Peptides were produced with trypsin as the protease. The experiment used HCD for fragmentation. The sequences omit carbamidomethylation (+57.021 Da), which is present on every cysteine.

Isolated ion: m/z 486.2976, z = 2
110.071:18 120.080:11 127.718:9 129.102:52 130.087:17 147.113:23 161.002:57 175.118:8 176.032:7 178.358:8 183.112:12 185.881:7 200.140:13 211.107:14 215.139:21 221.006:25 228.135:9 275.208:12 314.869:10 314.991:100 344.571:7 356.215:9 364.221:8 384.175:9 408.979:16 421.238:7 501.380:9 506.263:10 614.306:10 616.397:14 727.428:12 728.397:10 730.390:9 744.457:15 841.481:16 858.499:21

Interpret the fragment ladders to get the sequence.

The precursor, m/z 486.2976 with charge state 2+, has neutral mass 970.581 Da.

y ions: C-terminus first, starting mass water plus a proton (19.018):
y1 147.113: +128.095 = K
y2 275.208: +128.095 = K
y4 501.380: +226.172 = possibly L/I + L/I
y5 616.397: +115.017 = D
y6 744.457: +128.060 = Q
y7 858.499: +114.042 = N
The whole peptide (MH+) lies 113.09 above the last y ion, matching L/I

These singly charged ions give only part of the sequence: LNQD(226.172 Da)KK. Any L could be I.

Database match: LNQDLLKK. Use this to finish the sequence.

LL weighs 226.168, for the gap of 226.172.
Peptide mass: 970.581 Da (calculated).

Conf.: 0.99
Explained peaks: y1-H2O at 129.10, y1 at 147.11, y7 at 858.50, y1-NH3 at 130.09, y7-NH3 at 841.48, y6 at 744.46, b2-NH3 at 211.11, y5 at 616.40, a2 at 200.14, y2 at 275.21, y6-NH3 at 727.43, b2 at 228.14, y4 at 501.38, y6-NH3(2+) at 364.22, y7-NH3(2+) at 421.24